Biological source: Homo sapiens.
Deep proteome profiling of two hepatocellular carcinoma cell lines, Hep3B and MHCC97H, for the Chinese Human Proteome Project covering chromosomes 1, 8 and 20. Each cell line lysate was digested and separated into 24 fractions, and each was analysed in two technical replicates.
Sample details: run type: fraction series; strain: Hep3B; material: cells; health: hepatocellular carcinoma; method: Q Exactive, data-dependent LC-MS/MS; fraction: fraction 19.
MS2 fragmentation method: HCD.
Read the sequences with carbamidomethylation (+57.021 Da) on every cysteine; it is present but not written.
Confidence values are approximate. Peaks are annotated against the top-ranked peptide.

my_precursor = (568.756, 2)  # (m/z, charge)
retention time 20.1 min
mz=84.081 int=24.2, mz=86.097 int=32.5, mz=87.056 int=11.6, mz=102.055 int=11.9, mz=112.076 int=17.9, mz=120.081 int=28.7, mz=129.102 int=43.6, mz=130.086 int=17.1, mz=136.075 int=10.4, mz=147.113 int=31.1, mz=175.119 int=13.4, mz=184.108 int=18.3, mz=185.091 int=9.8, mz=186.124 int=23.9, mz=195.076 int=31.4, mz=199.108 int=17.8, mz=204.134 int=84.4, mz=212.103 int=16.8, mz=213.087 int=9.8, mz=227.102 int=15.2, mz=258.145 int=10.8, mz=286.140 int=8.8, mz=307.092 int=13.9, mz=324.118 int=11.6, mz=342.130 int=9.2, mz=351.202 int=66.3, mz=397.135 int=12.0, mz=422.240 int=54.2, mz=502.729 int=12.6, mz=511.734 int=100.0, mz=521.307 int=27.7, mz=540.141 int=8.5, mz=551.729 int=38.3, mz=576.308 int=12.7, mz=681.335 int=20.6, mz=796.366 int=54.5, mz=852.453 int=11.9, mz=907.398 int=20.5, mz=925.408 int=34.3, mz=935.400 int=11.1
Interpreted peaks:
147.11,y1 +K
204.13,y2 +G
351.20,y3 +F
422.24,y4 +A
521.31,y5 +V
681.34,y6 +C
796.37,y7 +D
925.41,y8 +E
511.73,y9 2+ +P
212.10,b2 +NP
129.10,y1-H2O
130.09,y1-NH3
186.12,y2-H2O
907.40,y8-H2O
502.73,y9-H2O 2+
195.08,b2-NH3
324.12,b3-NH3
87.06,a1
184.11,a2
199.11,internal PE-CO
227.10,internal PE
342.13,internal PED
84.08,immonium K-NH3
102.06,immonium E
120.08,immonium F
Proposed peptide: NPEDCVAFGK - 0.99
Modified residues: only the fixed ones | Formula: C48H73N13O17S | Theoretical neutral mass: 1135.4968 Da | From protein: Microsomal glutathione S-transferase 1 (MGST1, P10620) | Position in protein: 46-55 | Species: Homo sapiens | Neutral mass: 1135.497 Da